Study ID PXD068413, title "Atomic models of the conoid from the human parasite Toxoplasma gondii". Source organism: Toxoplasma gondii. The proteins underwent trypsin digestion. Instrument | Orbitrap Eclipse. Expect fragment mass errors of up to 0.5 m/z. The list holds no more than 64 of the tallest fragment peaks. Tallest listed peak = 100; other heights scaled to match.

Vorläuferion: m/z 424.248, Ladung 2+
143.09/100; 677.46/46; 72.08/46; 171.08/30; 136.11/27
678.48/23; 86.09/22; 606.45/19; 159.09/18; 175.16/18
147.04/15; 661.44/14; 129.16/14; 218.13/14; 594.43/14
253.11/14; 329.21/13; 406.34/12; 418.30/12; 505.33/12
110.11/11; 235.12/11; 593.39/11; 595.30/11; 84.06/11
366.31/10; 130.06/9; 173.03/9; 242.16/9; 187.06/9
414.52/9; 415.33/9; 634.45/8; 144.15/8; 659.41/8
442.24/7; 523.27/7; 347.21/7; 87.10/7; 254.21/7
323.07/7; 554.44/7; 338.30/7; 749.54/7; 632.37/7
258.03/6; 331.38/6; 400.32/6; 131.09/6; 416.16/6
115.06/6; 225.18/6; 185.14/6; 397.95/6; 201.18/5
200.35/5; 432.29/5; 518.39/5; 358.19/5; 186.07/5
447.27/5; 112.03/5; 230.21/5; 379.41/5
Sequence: AVATSSIAK, probability 99%
Molecular formula: C36H66N10O13
Theoretical neutral mass: 846.4811 Da
Share of listed intensity explained: 49%
Bonds covered: 7 of 8
From protein: Transmembrane protein (TGME49_287270, A0A125YH90)
Position in protein: 451-459
Precursor neutral mass: 846.481 Da
Order taken from the database: A1-V2
Peak identities:
- imm(V), 72.08
- imm(L/I), 86.09
- y1-H2O, 129.16
- a2, 143.09
- y1, 147.04
- b2, 171.08
- y2, 218.13
- b3, 242.16
- y5^2, 253.11
- y3, 331.38
- y4-H2O, 400.32
- y4, 418.30
- y5, 505.33
- y6, 606.45
- y7-H2O, 659.41
- y7, 677.46
- y7 M+1, 678.48